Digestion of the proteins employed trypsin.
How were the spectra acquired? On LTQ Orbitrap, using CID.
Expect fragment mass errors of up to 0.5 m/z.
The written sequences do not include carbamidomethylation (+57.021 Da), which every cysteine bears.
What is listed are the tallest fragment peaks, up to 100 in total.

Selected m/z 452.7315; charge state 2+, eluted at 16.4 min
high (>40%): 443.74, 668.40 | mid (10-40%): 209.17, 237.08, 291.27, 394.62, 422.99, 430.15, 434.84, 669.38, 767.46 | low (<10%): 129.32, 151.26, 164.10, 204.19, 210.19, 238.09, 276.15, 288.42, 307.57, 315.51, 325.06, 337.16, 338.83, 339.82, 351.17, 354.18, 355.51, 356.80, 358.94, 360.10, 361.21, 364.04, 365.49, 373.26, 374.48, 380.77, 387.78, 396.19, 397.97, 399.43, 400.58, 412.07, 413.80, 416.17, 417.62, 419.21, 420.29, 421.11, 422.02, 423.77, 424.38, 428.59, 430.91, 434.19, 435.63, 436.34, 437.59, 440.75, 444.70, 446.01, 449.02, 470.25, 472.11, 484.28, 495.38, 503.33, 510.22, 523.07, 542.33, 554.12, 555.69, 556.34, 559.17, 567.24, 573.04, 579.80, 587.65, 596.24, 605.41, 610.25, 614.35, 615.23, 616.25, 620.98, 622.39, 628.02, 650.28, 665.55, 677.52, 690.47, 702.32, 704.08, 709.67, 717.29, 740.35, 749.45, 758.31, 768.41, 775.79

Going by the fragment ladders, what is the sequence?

With a charge of 2+, the precursor at m/z 452.7315 amounts to 903.448 Da as a neutral molecule.

Series: y; read from: C-terminus; start: water plus a proton (19.018):
y2 204.19: +185.17 = a gap, perhaps A + N, or G + K/Q
y3 291.27: +87.08 = S
y? 668.40: +377.13 = residues not identified by this step
y? 767.46: +99.06 = V
Going from the last y ion to the whole peptide (MH+): 137.00 = H

Start at 1.007 (a proton) and follow the b series from the N-terminus:
b2 237.08: +236.07 = a gap, perhaps H + V
b? 614.35: +377.27 = residues not identified by this step
b? 758.31: +143.96 = a gap, perhaps G + S
Delta (MH+ - H2O - last b): 128.14 = K/Q

b 758.31 plus y 204.19 differs from the neutral mass plus two protons by 57.04 = G

These steps get as far as HV[gap 377.27]SG(K/Q), leaving the gaps open.

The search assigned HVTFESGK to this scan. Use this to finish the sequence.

- TFE: calculated 377.159, observed 377.27
The peptide's calculated mass is 903.445 Da.

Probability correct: 99%
Explained peaks: 204.19 y2, 209.17 a2, 237.08 b2, 291.27 y3, 443.74 prec-H2O^2, 614.35 b5, 615.23 b5 isotope, 668.40 y6, 669.38 y6 isotope, 740.35 b7-H2O, 758.31 b7, 767.46 y7